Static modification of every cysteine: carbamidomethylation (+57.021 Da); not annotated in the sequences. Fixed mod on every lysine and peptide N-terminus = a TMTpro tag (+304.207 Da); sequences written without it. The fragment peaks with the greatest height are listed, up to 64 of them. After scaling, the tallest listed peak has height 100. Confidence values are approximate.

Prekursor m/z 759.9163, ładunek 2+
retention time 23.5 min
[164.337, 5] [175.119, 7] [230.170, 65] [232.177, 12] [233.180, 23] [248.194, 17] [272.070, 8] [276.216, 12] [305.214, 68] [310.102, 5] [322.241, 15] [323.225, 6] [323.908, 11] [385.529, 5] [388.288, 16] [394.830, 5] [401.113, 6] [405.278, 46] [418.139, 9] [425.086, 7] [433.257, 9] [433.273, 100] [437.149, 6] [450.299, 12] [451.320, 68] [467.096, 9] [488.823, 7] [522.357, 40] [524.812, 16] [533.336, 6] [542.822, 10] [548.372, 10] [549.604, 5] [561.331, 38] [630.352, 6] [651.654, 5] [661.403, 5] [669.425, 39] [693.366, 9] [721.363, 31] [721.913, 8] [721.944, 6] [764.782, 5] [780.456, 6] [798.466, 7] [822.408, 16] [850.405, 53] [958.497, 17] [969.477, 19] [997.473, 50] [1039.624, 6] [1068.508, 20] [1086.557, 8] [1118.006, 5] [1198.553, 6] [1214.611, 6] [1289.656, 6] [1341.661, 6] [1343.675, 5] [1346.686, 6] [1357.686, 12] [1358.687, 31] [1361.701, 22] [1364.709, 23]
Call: QQCEFAK
Certainty: high
Not ruled out: none close
PTMs: only the fixed ones
Molecular formula: C54[13C]14H109N13[15N]4O19S
Error: +1.5 ppm
Explained intensity: 58%
From protein: Adaptin ear-binding coat-associated protein 2 (Necap2, Q6P756)
Protein positions: 131-137
Protein's organism: Rattus norvegicus
Order taken from the database: none
Peaks accounted for:
[164.337, 5][unknown] [175.119, 7][unknown] [230.170, 65][unknown] [232.177, 12][unknown] [233.180, 23][unknown] [248.194, 17][unknown] [272.070, 8][unknown] [276.216, 12][unknown] [305.214, 68][intact tag] [310.102, 5][unknown] [322.241, 15][unknown] [323.225, 6][unknown] [323.908, 11][unknown] [385.529, 5][unknown] [388.288, 16][unknown] [394.830, 5][unknown] [401.113, 6][unknown] [405.278, 46][a1] [418.139, 9][int(QCE)] [425.086, 7][unknown] [433.257, 9][unknown] [433.273, 100][b1] [437.149, 6][int(CEF)] [450.299, 12][unknown] [451.320, 68][y1] [467.096, 9][unknown] [488.823, 7][unknown] [522.357, 40][y2] [524.812, 16][unknown] [533.336, 6][a2] [542.822, 10][unknown] [548.372, 10][unknown] [549.604, 5][unknown] [561.331, 38][b2] [630.352, 6][unknown] [651.654, 5][unknown] [661.403, 5][unknown] [669.425, 39][y3] [693.366, 9][a3] [721.363, 31][b3] [721.913, 8][unknown] [721.944, 6][unknown] [764.782, 5][unknown] [780.456, 6][y4-H2O] [798.466, 7][y4] [822.408, 16][a4] [850.405, 53][b4] [958.497, 17][y5] [969.477, 19][a5] [997.473, 50][b5] [1039.624, 6][unknown] [1068.508, 20][b6] [1086.557, 8][y6] [1118.006, 5][unknown] [1198.553, 6][unknown] [1214.611, 6][unknown] [1289.656, 6][unknown] [1341.661, 6][unknown] [1343.675, 5][unknown] [1346.686, 6][unknown] [1357.686, 12][unknown] [1358.687, 31][unknown] [1361.701, 22][unknown] [1364.709, 23][unknown]

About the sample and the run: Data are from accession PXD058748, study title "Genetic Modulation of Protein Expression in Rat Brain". Species: Rattus norvegicus. Sample details: material: whole brain. Proteins were cut into peptides with trypsin. Measured on Orbitrap Fusion (HCD).